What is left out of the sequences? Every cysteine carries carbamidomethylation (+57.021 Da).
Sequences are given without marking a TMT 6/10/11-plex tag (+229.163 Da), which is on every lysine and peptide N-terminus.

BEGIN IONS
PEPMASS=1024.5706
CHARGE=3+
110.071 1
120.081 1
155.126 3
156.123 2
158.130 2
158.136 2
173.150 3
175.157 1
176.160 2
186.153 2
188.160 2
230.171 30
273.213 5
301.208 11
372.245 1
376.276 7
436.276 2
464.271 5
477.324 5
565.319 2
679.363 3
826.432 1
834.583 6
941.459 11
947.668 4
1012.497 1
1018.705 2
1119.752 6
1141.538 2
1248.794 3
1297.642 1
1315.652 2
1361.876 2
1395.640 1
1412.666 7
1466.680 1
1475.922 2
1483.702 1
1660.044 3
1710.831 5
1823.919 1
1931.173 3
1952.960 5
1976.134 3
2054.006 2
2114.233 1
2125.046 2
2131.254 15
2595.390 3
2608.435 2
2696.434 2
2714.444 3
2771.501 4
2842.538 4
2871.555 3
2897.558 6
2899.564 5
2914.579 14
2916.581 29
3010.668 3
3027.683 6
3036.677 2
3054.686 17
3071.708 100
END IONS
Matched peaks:
- 376.276: y1+
- 477.324: y2+
- 834.583: y3+
- 947.668: y4+
- 1018.705: y5+
- 1119.752: y6+
- 1248.794: y7+
- 1361.876: y8+
- 1475.922: y9+
- 1660.044: y11+
- 1931.173: y13+
- 2131.254: y15+
- 2608.435: y19+
- 2771.501: y20+
- 301.208: b1+
- 464.271: b2+
- 565.319: b3+
- 679.363: b4+
- 826.432: b5+
- 941.459: b6+
- 1012.497: b7+
- 1141.538: b8+
- 1297.642: b9+
- 1412.666: b10+
- 1483.702: b11+
- 1710.831: b13+
- 1823.919: b14+
- 1952.960: b15+
- 2054.006: b16+
- 2125.046: b17+
- 2595.390: b19+
- 2696.434: b20+
- 2114.233: y15-NH3+
- 1395.640: b10-NH3+
- 1466.680: b11-NH3+
- 273.213: a1+
- 436.276: a2+
- 3071.708: precursor+
- 120.081: immonium F
- 230.171: tag ion
Potential peptides: {"AYTNFDAERDALNIETAIKTK": 0.99}
Modified residues: only the fixed ones; Elemental formula: C128[13C]12H226N31[15N]3O42; Theoretical neutral mass: 3070.6907 Da; Error: -0.3 ppm; Share of listed intensity explained: 70%; Order not shown by the fragments: none

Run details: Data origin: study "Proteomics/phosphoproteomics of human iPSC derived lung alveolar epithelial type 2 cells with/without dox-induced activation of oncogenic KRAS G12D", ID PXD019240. Biological source: Homo sapiens. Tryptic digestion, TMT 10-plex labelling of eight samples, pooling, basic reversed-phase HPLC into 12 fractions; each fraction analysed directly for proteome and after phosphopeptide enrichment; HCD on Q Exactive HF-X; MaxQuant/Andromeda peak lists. Sample conditions: strain: iPSC line with NKX2-1 GFP and SFTPC tdTomato reporters; material: iPSC-derived alveolar epithelial type 2 cells; genotype: doxycycline-inducible KRAS G12D in AAVS1; extract: whole proteome; tmt mix: doxycycline vs vehicle. The proteins had been digested by trypsin. Data were collected on Q Exactive HF-X. The peak lists were processed by MaxQuant, which moves fragments of known charge to their 1+ m/z.